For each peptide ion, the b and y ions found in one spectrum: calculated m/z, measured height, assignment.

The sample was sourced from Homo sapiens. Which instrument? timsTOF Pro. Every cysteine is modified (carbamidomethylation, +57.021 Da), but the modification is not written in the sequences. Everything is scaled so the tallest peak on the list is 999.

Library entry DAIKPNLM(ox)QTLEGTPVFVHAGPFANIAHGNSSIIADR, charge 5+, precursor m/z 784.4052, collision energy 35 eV
564.7896	549	b10^2
639.3461	427	b6
685.8528	999	b12^2
752.4301	541	b7
761.4152	778	y7
875.4581	549	y8
1024.0270	671	y20^2
1027.5240	252	b9
1253.6597	305	y12

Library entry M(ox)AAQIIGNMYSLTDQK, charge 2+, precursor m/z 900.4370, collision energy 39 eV
219.0798	528	b2
290.1169	713	b3
418.1755	483	b4
491.2460	399	y4
531.2595	999	b5
691.3621	438	y6
1156.5303	455	y10
1269.6144	258	y11

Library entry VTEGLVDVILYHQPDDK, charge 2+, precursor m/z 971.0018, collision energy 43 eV
262.1397	480	y2
330.1660	427	b3
377.1667	208	y3
387.1874	612	b4
474.2195	999	y4
500.2715	857	b5
599.3399	268	b6
602.2780	308	y5
714.3668	516	b7
739.3369	384	y6
813.4352	642	b8
902.4003	433	y7
926.5193	324	b9
1015.4843	146	y8
1039.6034	63	b10
1128.5684	172	y9
1227.6368	146	y10
1342.6638	189	y11
1441.7322	112	y12
1467.7842	122	b13
1554.8163	155	y13

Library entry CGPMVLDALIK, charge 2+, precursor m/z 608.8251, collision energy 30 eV
218.0594	999	b2
260.1969	783	y2
315.1122	992	b3
373.2809	817	y3
444.3181	904	y4
446.1526	500	b4
545.2211	466	b5
559.3450	574	y5
658.3051	749	b6
672.4291	790	y6
771.4975	790	y7
773.3320	378	b7
844.3692	560	b8
902.5380	391	y8
957.4532	702	b9
999.5907	385	y9
1056.6122	331	y10

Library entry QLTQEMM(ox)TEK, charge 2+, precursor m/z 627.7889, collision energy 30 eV
242.1499	562	b2
276.1554	999	y2
343.1976	661	b3
377.2031	655	y3
524.2385	258	y4
655.2789	622	y5
784.3215	933	y6
912.3801	715	y7
1013.4278	172	y8

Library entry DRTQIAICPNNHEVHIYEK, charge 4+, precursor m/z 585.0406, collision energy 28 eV
276.1554	677	y2
343.1850	314	b6^2
373.1830	318	b3
439.2187	290	y3
501.2416	420	b4
552.3028	347	y4
584.7909	453	y9^2
585.2902	449	b10^2
614.3256	453	b5
641.8124	999	y10^2
642.3117	224	b11^2
685.3628	436	b6
689.3617	241	y5
690.3387	493	y11^2
770.3541	396	y12^2
788.4301	77	y6
798.4468	375	b7
824.8967	339	b14^2
826.8961	620	y13^2
862.4147	530	y14^2
917.4727	281	y7
958.4775	546	b8
1054.5316	245	y8
1055.5303	167	b9
1168.5746	314	y9
1379.6703	151	y11

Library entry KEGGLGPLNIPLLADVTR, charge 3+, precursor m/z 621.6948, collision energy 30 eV
315.1663	306	b3
375.2350	266	y3
433.7402	813	b9^2
442.7636	906	y8^2
485.2718	506	b5
490.2620	500	y4
499.3057	719	y9^2
542.2933	613	b6
561.2991	759	y5
639.3461	999	b7
674.3832	839	y6
752.4301	879	b8
787.4672	526	y7
866.4730	60	b9
884.5200	346	y8
979.5571	373	b10
997.6041	333	y9

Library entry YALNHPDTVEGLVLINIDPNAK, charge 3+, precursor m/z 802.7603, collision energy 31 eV
429.2456	350	y4
499.2875	760	y9^2
544.2725	495	y5
599.2804	675	b11^2
655.8224	734	b12^2
657.3566	179	y6
696.3464	999	b6
705.3566	931	b13^2
761.8986	478	b14^2
771.3995	675	y7
818.4407	683	b15^2
875.4622	427	b16^2
884.4836	529	y8
1197.5535	77	b11
1310.6376	85	b12

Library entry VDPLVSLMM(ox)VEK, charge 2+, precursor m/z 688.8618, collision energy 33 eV
425.2395	634	b4
522.2592	268	y4
524.3079	414	b5
611.3399	999	b6
653.2997	731	y5
766.3838	89	y6
853.4158	341	y7
855.4645	463	b8
952.4842	634	y8
1065.5682	89	y9
1162.6210	357	y10

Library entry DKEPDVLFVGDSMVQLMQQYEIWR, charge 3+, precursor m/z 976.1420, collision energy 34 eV
361.1983	206	y2
447.7271	577	y6^2
470.2245	407	b4
474.2823	170	y3
603.3250	999	y4
633.8186	422	y9^2
684.3199	587	b6
697.8479	371	y10^2
766.3882	273	y5
766.8687	654	b14^2
797.4039	299	b7
830.8980	561	b15^2
887.4400	602	b16^2
894.4468	304	y6
942.4426	618	y15^2
944.4724	247	b8
952.9603	314	b17^2
1016.9896	371	b18^2
1022.5054	304	y7
1043.5408	247	b9
1065.5110	381	y17^2
1122.0530	165	y18^2
1376.6534	242	b23^2

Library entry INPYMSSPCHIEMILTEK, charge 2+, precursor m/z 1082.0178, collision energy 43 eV
276.1554	520	y2
325.1870	873	b3
377.2031	823	y3
488.2504	890	b4
490.2871	520	y4
603.3712	302	y5
619.2908	999	b5
706.3229	588	b6
734.4117	554	y6
793.3549	378	b7
863.4543	344	y7
1370.6807	420	y11
1457.7126	445	y12